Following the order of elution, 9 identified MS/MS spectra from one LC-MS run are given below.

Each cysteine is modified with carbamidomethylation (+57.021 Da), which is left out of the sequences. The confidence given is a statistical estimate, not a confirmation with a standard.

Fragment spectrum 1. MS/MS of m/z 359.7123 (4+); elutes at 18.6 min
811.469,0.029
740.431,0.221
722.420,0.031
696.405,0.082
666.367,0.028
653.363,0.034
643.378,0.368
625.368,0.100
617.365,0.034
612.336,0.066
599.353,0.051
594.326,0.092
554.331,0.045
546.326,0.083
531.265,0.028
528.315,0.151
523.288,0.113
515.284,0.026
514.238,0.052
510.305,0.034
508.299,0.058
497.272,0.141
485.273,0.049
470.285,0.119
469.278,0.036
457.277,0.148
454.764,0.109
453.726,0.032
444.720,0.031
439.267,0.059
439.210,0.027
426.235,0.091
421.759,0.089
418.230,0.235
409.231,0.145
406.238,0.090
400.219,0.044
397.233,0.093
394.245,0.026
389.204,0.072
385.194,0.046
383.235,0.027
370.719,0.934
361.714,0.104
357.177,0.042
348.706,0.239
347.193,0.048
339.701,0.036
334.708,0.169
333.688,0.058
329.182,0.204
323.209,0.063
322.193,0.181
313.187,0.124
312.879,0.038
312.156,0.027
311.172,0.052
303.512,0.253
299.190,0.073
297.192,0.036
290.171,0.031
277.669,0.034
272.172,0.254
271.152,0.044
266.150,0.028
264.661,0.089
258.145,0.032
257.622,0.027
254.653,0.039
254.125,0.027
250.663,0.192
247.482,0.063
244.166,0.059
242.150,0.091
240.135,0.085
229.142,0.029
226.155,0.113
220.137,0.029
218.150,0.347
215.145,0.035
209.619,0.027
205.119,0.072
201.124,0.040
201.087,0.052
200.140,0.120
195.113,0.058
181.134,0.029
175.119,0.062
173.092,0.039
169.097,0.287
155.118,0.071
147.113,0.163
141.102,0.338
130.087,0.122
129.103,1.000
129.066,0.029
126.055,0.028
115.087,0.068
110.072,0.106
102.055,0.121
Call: AKKEAPAPPKAEAK (prob. 0.99)
Bonds covered: 11 of 13 | Organism: Homo sapiens | Observed mass: 1434.820 Da
Peak assignments:
102.055,immonium E
129.103,y1-H2O
130.087,y1-NH3
141.102,internal AP-CO
147.113,y1
169.097,internal AP
173.092,internal EA-CO
195.113,internal PP
200.140,b2
201.087,internal EA
201.124,y2-NH3
209.619,y4²⁺
218.150,y2
220.137,b4-H2O²⁺
226.155,internal PK
229.142,b4²⁺
240.135,internal APA
247.482,y7³⁺
258.145,internal KE
264.661,b5²⁺
266.150,internal PAP
297.192,internal PKA
303.512,y9³⁺
313.187,b6²⁺
322.193,y6²⁺
323.209,internal PPK
329.182,y3-H2O
339.701,b7-H2O²⁺
347.193,y3
348.706,b7²⁺
361.714,y7-H2O²⁺
370.719,y7²⁺
394.245,internal APPK
397.233,b8²⁺
400.219,y4-H2O
406.238,y8²⁺
418.230,y4
426.235,internal KEAP
439.267,b4-H2O
454.764,y9²⁺
457.277,b4
497.272,internal PKAEA
510.305,b5-H2O
523.288,internal PPKAE
528.315,b5
546.326,y5
594.326,internal PPKAEA
625.368,b6
643.378,y6
696.405,b7
722.420,y7-H2O
740.431,y7
811.469,y8

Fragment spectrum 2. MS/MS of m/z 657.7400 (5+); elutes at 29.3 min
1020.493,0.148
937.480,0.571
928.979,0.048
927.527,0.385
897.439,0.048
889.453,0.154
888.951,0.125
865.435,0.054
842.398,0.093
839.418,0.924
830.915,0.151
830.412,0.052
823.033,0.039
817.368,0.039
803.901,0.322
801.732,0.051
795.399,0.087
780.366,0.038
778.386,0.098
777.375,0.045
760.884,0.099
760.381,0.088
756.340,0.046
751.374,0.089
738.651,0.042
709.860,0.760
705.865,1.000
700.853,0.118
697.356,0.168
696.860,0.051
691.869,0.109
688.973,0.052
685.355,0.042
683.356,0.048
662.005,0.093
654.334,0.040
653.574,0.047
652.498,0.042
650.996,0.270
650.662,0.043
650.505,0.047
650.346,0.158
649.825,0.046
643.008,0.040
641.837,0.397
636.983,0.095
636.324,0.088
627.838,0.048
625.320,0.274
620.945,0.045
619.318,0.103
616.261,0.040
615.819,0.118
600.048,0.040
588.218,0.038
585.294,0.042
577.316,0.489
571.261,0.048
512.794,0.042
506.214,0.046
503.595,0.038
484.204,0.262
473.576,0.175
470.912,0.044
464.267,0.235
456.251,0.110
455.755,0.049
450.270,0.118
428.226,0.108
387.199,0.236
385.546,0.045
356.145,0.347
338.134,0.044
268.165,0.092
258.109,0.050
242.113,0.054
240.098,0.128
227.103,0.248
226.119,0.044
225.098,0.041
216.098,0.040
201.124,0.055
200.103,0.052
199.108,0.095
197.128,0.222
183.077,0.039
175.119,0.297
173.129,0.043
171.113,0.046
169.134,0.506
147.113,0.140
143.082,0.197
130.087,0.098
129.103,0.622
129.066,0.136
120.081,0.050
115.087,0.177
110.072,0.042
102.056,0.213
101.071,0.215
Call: KLSKAGDNIPEEQPVASTPTTVSDGENKKDK selected as M+1 (prob. 0.90)
Bonds covered: 12 of 30 | Organism: Homo sapiens | Observed mass: 3283.664 Da (M+1 peak)
Peak assignments:
101.071,immonium Q
102.056,immonium E
129.066,internal AG
129.103,y1-H2O
130.087,y1-NH3
147.113,y1
169.134,internal PV-CO
171.113,internal VA
173.129,internal LS-CO
197.128,internal PV
199.108,internal TP
201.124,internal LS
226.119,internal QP
227.103,internal PE
240.098,internal EQ-H2O
258.109,internal EQ
268.165,internal PVA
338.134,internal PEE-H2O
356.145,internal PEE
428.226,b12³⁺
455.755,b9-NH3²⁺
464.267,b9²⁺
470.912,b13³⁺
473.576,y13³⁺
484.204,internal PEEQ
512.794,b10²⁺
577.316,b11²⁺
625.320,y18³⁺
641.837,b12²⁺
696.860,b13-H2O²⁺
697.356,b13-NH3²⁺
700.853,y13-H2O²⁺
705.865,b13²⁺
709.860,y13²⁺
751.374,y14-H2O²⁺
760.381,y14²⁺
760.884,y14²⁺ iso1
803.901,y15²⁺
830.412,y16-H2O²⁺
830.915,y16-H2O²⁺ iso1
839.418,y16²⁺
888.951,y17²⁺
889.453,y17²⁺ iso1
927.527,b9
937.480,y18²⁺
1020.493,y9

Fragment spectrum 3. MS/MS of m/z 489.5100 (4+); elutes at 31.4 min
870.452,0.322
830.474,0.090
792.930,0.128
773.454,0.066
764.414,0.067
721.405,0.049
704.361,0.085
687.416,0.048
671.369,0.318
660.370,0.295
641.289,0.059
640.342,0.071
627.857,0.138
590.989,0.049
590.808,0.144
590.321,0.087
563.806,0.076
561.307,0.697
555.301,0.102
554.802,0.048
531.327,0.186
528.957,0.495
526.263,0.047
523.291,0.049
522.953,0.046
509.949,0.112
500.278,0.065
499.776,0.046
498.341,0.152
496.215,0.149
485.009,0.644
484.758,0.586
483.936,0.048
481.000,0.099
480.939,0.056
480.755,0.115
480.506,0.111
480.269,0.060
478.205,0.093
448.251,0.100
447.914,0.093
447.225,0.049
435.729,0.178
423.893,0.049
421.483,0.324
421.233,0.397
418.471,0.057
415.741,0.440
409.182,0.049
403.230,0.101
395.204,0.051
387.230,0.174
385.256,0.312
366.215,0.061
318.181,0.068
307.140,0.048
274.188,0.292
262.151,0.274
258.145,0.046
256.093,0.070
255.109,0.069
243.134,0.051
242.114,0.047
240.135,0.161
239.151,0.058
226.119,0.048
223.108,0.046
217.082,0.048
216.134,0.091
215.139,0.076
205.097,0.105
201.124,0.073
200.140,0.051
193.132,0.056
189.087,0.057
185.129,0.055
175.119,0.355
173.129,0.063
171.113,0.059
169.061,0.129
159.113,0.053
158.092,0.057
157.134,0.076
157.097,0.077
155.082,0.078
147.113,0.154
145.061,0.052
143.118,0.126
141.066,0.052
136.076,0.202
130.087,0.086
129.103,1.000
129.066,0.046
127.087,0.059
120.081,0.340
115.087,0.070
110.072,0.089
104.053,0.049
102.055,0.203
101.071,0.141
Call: QGSPGSVSKQKPCDLPLR selected as M+1 (prob. 0.90)
Bonds covered: 13 of 17 | Organism: Homo sapiens | Observed mass: 1954.011 Da (M+1 peak)
Peak assignments:
101.071,a1
127.087,internal PG-CO
145.061,internal GS
155.082,internal PG
158.092,a2
169.061,b2-NH3
175.119,y1
193.132,y3²⁺
216.134,internal SK
242.114,internal GSP
255.109,b3-H2O
256.093,b3-NH3
385.256,y3
409.182,b5-H2O
421.233,y15⁴⁺
421.483,y15⁴⁺ iso1
435.729,y7²⁺
447.914,y11³⁺
448.251,y11³⁺ iso1
480.939,y12³⁺
484.758,parent-H2O⁴⁺
485.009,parent-NH3⁴⁺
496.215,b6-H2O
498.341,y4
499.776,y8²⁺
500.278,y8²⁺ iso1
509.949,y13³⁺
528.957,y14³⁺
554.802,y9-H2O²⁺
555.301,y9-H2O²⁺ iso1
561.307,y15³⁺
563.806,y9²⁺
590.321,y16³⁺
627.857,y10²⁺
671.369,y11²⁺
764.414,y13²⁺
792.930,y14²⁺
870.452,y7

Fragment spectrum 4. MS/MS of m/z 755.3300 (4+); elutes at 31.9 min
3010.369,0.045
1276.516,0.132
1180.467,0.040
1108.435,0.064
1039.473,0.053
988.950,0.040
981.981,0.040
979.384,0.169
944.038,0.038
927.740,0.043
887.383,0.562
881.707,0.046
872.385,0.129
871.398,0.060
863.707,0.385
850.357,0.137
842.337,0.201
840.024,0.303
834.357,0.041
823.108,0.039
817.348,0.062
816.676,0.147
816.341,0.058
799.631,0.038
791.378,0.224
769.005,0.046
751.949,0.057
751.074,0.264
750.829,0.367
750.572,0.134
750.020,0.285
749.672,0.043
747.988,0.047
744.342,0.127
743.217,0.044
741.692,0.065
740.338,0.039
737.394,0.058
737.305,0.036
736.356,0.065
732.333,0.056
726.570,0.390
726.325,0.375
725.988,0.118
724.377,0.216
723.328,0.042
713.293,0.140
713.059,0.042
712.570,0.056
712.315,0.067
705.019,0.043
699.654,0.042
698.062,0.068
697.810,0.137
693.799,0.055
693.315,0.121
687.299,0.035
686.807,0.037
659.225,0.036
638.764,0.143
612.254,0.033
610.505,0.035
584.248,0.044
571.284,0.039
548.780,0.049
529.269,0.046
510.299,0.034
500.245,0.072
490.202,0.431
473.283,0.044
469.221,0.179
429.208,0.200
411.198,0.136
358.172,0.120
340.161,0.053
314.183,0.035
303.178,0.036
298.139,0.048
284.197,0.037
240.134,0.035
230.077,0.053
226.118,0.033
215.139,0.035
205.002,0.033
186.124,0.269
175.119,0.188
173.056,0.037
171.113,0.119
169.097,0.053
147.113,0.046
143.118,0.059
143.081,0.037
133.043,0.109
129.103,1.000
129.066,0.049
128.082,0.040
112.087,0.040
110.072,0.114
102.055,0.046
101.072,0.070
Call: DGGKAAASGQPRPEMQCPAEHEEDMYR selected as M+1 (prob. 0.90)
Bonds covered: 17 of 26 | Organism: Homo sapiens | Observed mass: 3017.291 Da (M+1 peak)
Peak assignments:
101.072,immonium Q
102.055,immonium E
110.072,immonium H
112.087,immonium R-NH3
133.043,immonium C(cam)
143.081,internal AA
169.097,internal PA
173.056,b2
175.119,y1
186.124,internal GK
226.118,internal QP
230.077,b3
298.139,internal PAE
314.183,internal GGKA
340.161,b4-H2O
358.172,b4
411.198,b5-H2O
429.208,b5
469.221,y3
490.202,y7²⁺
500.245,b6
548.780,b12²⁺
571.284,b7
584.248,y4
638.764,y10²⁺
697.810,y24⁴⁺
698.062,y24⁴⁺ iso1
713.293,y5
725.988,b21³⁺
726.325,y26⁴⁺
726.570,y26⁴⁺ iso1
750.572,parent-H2O⁴⁺
750.829,parent-NH3⁴⁺
751.074,parent-NH3⁴⁺ iso1
769.005,b22³⁺
791.378,b16²⁺
816.341,y20³⁺
816.676,y20³⁺ iso1
840.024,y21³⁺
842.337,y6
850.357,b24³⁺
863.707,y22³⁺
871.398,b17²⁺
887.383,y23³⁺
979.384,y7
1108.435,y8
1276.516,y10

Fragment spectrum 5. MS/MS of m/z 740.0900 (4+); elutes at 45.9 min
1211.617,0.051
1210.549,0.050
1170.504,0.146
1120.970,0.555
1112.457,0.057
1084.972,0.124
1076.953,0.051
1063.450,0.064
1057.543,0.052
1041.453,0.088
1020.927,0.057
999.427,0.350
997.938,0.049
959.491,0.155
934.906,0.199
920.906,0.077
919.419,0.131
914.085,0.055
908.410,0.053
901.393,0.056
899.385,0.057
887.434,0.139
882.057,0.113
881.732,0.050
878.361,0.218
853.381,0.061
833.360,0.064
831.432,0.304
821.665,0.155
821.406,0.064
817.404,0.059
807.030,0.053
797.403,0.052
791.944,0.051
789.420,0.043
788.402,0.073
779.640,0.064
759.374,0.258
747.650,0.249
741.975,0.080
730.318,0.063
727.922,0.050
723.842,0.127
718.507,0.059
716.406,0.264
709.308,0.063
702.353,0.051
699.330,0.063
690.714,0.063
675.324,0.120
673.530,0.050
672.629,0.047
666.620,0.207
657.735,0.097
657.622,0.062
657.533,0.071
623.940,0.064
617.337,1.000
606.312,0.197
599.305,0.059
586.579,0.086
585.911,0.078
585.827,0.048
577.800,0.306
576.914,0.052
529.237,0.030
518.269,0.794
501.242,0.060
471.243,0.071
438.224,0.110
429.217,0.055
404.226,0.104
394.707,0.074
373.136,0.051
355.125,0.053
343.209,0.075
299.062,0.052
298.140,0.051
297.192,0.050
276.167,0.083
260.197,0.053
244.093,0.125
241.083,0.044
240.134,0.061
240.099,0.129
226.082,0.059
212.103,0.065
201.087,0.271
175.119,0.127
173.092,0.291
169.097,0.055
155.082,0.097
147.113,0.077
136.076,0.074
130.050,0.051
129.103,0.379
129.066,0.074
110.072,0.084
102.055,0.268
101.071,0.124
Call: AEISHHISSCDDRSCIEQDVVNQTR selected as M+1 (prob. 0.90)
Bonds covered: 17 of 24 | Organism: Homo sapiens | Observed mass: 2956.331 Da (M+1 peak)
Peak assignments:
101.071,immonium Q
102.055,immonium E
110.072,immonium H
173.092,a2
175.119,y1
201.087,b2
244.093,internal QD
276.167,y2
355.125,internal EQD-H2O
373.136,internal EQD
394.707,b7²⁺
404.226,y3
429.217,b8-H2O²⁺
438.224,b8²⁺
471.243,y8-H2O²⁺
501.242,y4-NH3
518.269,y4
585.911,b15³⁺
617.337,y5
666.620,b17³⁺
675.324,b6
709.308,b18³⁺
716.406,y6
747.650,b19³⁺
788.402,b7
807.030,y20³⁺
831.432,y7
878.361,b15²⁺
881.732,y22³⁺
919.419,y23³⁺
934.906,b16²⁺
959.491,y8
997.938,y16²⁺
999.427,b17²⁺
1041.453,y17²⁺
1063.450,b18²⁺
1084.972,y18²⁺
1112.457,b19-NH3²⁺
1120.970,b19²⁺
1170.504,b20²⁺

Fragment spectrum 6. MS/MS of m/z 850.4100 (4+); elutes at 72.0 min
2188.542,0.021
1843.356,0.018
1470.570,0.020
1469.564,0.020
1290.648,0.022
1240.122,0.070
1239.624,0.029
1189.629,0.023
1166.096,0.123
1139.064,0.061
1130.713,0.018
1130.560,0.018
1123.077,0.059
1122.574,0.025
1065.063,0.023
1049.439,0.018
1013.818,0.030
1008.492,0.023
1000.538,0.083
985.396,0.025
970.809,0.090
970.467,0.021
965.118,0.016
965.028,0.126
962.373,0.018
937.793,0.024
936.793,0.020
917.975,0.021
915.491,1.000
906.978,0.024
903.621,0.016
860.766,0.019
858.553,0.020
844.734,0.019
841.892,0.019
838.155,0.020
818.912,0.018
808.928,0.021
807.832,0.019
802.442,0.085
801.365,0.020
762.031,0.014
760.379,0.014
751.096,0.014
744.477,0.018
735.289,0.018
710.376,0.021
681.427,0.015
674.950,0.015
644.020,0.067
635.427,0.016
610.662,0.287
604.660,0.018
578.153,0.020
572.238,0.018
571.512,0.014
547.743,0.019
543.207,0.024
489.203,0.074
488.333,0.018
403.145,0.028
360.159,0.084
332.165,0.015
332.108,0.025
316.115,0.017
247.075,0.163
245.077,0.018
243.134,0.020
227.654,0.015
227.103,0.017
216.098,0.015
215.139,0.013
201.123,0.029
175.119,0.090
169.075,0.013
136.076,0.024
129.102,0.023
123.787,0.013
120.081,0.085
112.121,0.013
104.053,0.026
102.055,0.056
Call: MDIETNDTFSDEAVPESSKISQENEIGKKR selected as M+1 (prob. 0.90)
Bonds covered: 14 of 29 | Organism: Homo sapiens | Observed mass: 3397.611 Da (M+1 peak)
Peak assignments:
102.055,immonium E
104.053,immonium M
120.081,immonium F
175.119,y1
201.123,internal IS
215.139,internal IE-CO
216.098,internal TN
227.103,internal PE
243.134,internal IE
245.077,internal DE
247.075,b2
316.115,internal DEA
332.108,internal SDE
332.165,a3
360.159,b3
403.145,internal SDEA
488.333,y4
489.203,b4
572.238,b5-H2O
610.662,y16³⁺
710.376,y19³⁺
802.442,y14²⁺
906.978,y16-NH3²⁺
915.491,y16²⁺
936.793,y25³⁺
965.028,y17²⁺
970.467,y26³⁺
970.809,y26³⁺ iso1
1000.538,y18²⁺
1049.439,b9-H2O
1065.063,y19²⁺
1122.574,y20²⁺
1123.077,y20²⁺ iso1
1166.096,y21²⁺
1239.624,y22²⁺
1240.122,y22²⁺ iso1
1469.564,b13
1470.570,b13 iso1

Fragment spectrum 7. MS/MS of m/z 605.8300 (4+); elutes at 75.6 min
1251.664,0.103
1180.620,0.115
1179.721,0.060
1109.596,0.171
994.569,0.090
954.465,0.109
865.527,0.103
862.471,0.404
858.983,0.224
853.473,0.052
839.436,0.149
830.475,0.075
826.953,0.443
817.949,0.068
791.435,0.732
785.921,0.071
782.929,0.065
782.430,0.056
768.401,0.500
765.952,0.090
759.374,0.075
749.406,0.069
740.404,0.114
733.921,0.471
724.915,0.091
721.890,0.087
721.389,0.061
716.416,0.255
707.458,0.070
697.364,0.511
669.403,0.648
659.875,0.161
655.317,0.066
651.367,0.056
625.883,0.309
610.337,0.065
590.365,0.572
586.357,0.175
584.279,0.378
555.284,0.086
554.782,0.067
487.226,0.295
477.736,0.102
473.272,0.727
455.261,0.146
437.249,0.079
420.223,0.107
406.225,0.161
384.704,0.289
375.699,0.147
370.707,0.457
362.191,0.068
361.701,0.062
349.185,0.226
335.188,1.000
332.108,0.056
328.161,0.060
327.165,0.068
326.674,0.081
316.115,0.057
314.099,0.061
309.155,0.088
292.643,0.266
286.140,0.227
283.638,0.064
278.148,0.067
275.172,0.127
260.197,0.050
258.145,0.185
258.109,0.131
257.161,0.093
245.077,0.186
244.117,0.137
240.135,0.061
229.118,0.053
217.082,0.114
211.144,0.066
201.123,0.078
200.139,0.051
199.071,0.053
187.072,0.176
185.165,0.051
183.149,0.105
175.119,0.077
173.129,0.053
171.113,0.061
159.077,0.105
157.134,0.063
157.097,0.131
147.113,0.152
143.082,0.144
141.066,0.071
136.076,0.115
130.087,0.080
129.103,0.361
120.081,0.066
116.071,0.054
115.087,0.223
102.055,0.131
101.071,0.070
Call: SQRDPLAADESAPQRVLLPTQK (prob. 0.99)
Bonds covered: 13 of 21 | Organism: Homo sapiens | Observed mass: 2419.291 Da
Peak assignments:
101.071,immonium Q
102.055,immonium E
115.087,internal AA-CO
129.103,y1-H2O
130.087,y1-NH3
141.066,internal SA-H2O
143.082,internal AA
147.113,y1
159.077,internal SA
183.149,internal PL-CO
187.072,internal AD
199.071,b2-NH3
211.144,internal PL
217.082,internal ES
244.117,b4²⁺
245.077,internal DE
257.161,y2-H2O
258.109,internal AAD
258.145,y2-NH3
275.172,y2
283.638,b5-H2O²⁺
292.643,b5²⁺
309.155,internal PTQ-H2O
314.099,internal DES-H2O
316.115,internal ADE
327.165,internal PTQ
332.108,internal DES
349.185,b6²⁺
375.699,b7-H2O²⁺
384.704,b7²⁺
420.223,b8²⁺
455.261,y4-H2O
473.272,y4
477.736,b9²⁺
487.226,b4
584.279,b5
586.357,y5
590.365,y10²⁺
625.883,y11²⁺
669.403,y12²⁺
697.364,b6
707.458,internal PQRVLL
724.915,y13-H2O²⁺
733.921,y13²⁺
740.404,a7
768.401,b7
782.430,y14-H2O²⁺
782.929,y14-H2O²⁺ iso1
791.435,y14²⁺
817.949,y15-H2O²⁺
826.953,y15²⁺
839.436,b8
853.473,y16-H2O²⁺
862.471,y16²⁺
954.465,b9
1179.721,y10

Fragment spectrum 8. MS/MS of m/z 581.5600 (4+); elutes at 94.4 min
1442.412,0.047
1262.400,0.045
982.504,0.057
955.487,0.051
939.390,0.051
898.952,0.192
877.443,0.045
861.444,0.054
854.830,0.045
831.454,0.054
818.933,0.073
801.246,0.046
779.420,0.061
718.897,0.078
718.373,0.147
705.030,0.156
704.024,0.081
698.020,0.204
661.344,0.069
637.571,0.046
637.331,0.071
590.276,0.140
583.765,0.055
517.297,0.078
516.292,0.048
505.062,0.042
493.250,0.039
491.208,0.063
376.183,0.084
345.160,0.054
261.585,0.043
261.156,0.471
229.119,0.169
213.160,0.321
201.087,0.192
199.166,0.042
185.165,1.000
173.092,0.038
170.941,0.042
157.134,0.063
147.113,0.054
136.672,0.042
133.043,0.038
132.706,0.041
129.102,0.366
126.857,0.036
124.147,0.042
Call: LVEALCAEHQINLIKVDDNK selected as M+1 (prob. 0.90)
Bonds covered: 12 of 19 | Organism: Homo sapiens | Observed mass: 2322.211 Da (M+1 peak)
Peak assignments:
129.102,y1-H2O
133.043,immonium C(cam)
147.113,y1
173.092,internal EA-CO
185.165,a2
201.087,internal EA
213.160,b2
229.119,internal VE
261.156,y2
345.160,internal ALC
376.183,y3
491.208,y4
493.250,internal HQIN
590.276,y5
637.331,y16³⁺
704.024,y18³⁺
718.373,y6
718.897,y12²⁺
818.933,y14²⁺
831.454,y7
898.952,y15²⁺
955.487,y16²⁺
982.504,y17-NH3²⁺

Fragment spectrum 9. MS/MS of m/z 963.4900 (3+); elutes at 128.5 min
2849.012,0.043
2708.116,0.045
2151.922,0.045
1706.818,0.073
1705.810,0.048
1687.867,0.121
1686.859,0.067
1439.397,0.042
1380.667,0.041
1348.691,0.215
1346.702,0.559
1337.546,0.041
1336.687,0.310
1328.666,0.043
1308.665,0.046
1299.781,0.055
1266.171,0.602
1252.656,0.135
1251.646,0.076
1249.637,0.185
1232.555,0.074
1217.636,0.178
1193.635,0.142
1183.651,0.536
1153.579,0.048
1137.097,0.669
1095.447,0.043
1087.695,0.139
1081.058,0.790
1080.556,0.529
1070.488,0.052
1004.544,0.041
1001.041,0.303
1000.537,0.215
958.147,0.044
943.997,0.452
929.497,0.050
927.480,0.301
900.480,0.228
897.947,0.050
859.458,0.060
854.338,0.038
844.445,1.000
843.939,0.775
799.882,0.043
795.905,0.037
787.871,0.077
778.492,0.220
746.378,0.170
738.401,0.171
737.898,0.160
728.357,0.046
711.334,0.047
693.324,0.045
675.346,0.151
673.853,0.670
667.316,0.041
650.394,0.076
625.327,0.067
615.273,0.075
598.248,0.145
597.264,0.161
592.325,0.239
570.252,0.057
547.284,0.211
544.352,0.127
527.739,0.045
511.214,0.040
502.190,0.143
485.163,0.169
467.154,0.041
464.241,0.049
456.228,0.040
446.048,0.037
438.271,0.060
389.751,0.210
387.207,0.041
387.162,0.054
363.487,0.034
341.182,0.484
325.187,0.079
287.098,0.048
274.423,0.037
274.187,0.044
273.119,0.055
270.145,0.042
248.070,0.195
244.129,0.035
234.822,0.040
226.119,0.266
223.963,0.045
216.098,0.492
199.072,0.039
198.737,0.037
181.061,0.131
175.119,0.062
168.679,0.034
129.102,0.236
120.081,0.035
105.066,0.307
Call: SQGNDILCLSLPDKPPPQPQQWNVR selected as M+1 (prob. 0.90)
Bonds covered: 16 of 24 | Organism: Homo sapiens | Observed mass: 2887.448 Da (M+1 peak)
Peak assignments:
175.119,y1
199.072,b2-NH3
216.098,b2
226.119,internal PQ
244.129,internal DK
273.119,b3
274.187,y2
287.098,internal GND
341.182,internal PDK
387.162,b4
387.207,internal ILC
464.241,y7²⁺
485.163,b5-NH3
502.190,b5
597.264,b6-H2O
598.248,b6-NH3
615.273,b6
625.327,y10²⁺
673.853,y11²⁺
711.334,b7-NH3
728.357,b7
737.898,y12²⁺
738.401,y12²⁺ iso1
843.939,y14²⁺
844.445,y14²⁺ iso1
900.480,y15²⁺
927.480,y7
943.997,y16²⁺
1000.537,y17²⁺
1001.041,y17²⁺ iso1
1070.488,b10-H2O
1080.556,y18²⁺
1081.058,y18²⁺ iso1
1137.097,y19²⁺
1193.635,y20²⁺
1249.637,y10
1336.687,y23²⁺
1346.702,y11
1686.859,y14
1687.867,y14 iso1

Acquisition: Sample: Homo sapiens. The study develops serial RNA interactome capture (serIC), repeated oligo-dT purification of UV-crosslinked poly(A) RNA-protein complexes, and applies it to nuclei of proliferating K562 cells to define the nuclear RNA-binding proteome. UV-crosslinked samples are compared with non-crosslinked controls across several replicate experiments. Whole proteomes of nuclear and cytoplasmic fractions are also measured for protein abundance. Sample details: strain: K562; material: cytoplasmic fraction; extract: total protein; method: nanoLC-MS/MS Q Exactive Plus, data-dependent. The digesting enzyme was trypsin. Fragmentation used: HCD.